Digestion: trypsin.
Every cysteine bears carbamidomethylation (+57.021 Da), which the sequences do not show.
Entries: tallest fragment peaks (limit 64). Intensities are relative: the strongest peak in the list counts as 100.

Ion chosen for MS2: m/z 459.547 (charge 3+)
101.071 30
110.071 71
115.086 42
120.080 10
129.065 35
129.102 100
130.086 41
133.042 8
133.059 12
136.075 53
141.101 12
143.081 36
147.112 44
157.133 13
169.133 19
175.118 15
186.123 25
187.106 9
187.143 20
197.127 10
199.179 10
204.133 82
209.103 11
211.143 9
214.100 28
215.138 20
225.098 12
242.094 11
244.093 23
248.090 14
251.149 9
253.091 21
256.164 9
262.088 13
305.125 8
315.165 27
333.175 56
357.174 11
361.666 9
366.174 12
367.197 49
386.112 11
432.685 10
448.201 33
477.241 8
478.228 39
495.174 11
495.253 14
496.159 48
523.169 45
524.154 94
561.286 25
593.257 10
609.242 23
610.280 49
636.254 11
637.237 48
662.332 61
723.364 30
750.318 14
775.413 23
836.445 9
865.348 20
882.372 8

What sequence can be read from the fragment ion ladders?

Precursor m/z 459.547, charge 3+, neutral mass 1375.619 Da.

y ions read from the C-terminal end; the starting point is water plus a proton (19.018):
y1 147.112: +128.094 = K
y2 204.133: +57.021 = G
y3 367.197: +163.064 = Y
y4 495.253: +128.056 = Q
y5 610.280: +115.027 = D
y6 723.364: +113.084 = L/I
y7 836.445: +113.081 = L/I
Last y ion to whole peptide (MH+): 540.18 = a stretch of undetermined residues

From these steps alone: [540.18 Da]LLDQYGK. L = Leu or Ile.

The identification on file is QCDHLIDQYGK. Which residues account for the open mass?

The gap of 540.18 is QC[Carbamidomethyl]DH, calculated 540.175.
Total: 1375.619 Da calculated, 1375.619 Da from the precursor.

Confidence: 99%
Peaks accounted for: 147.112 (y1); 204.133 (y2); 367.197 (y3); 495.253 (y4); 610.280 (y5); 723.364 (y6); 836.445 (y7); 882.372 (b7); 129.102 (y1-H2O); 130.086 (y1-NH3); 186.123 (y2-H2O); 187.106 (y2-NH3); 477.241 (y4-H2O); 478.228 (y4-NH3); 593.257 (y5-NH3); 386.112 (b3-H2O); 523.169 (b4-H2O); 524.154 (b4-NH3); 262.088 (b4-H2O++); 636.254 (b5-H2O); 637.237 (b5-NH3); 750.318 (b6-NH3); 865.348 (b7-NH3); 432.685 (b7-H2O++); 101.071 (a1); 225.098 (int(DH-CO)); 244.093 (int(DQ)); 251.149 (int(HL)); 253.091 (int(DH)); 357.174 (int(IDQ)); 366.174 (int(DHL)); 110.071 (imm. H); 133.042 (imm. C(cam)); 136.075 (imm. Y)